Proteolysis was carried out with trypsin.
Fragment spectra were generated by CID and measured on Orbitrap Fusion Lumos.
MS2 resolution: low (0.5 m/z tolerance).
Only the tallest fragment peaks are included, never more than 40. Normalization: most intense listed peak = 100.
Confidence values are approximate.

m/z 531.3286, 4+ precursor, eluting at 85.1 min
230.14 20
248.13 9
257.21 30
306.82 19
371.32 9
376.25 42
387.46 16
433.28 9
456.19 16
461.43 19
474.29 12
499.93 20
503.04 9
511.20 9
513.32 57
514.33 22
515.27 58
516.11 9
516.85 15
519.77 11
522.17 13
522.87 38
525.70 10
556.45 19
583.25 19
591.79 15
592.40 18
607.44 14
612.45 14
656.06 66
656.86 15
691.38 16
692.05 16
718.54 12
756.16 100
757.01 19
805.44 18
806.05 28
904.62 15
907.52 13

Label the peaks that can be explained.
756.16 is b10 2+, 656.06 is b8 2+, 513.32 is y2, 376.25 is y1, 257.21 is y2 2+, 514.33 is y2 M+1, 499.93 is b5 2+, 556.45 is b6 2+, 306.82 is y3 2+, 805.44 is b11 2+, 387.46 is b3 2+, 691.38 is b9 2+, 591.79 is b7 2+, 612.45 is y3, 371.32 is y4 2+

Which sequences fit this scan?
1. [+229.1629]-SVK[+229.1629]PQLAQAEVHK[+229.1629] [secure, 99%]

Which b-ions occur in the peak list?
b3, b5, b6, b7, b8, b9, b10 and b11.

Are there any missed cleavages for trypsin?
None present.

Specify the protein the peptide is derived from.
LSM14A mRNA processing body assembly factor (Lsm14a, F6X2V9), residues 172 to 184.